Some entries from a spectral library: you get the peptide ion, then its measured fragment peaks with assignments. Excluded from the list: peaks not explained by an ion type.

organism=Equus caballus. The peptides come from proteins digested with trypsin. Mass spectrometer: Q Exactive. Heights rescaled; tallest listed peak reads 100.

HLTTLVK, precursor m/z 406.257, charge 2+
110.072 100 immonium H
129.103 45 y1-H2O
130.087 40 y1-NH3
147.113 44 y1
197.129 4 int(LT-H2O)
215.139 3 int(LT)
223.156 28 a2
246.182 11 y2
251.151 41 b2
352.198 4 b3
435.236 15 b4-H2O
453.247 12 b4
538.336 7 a5
548.322 7 b5-H2O
561.361 5 y5
566.330 7 b5
674.445 4 y6
Probability correct: 99%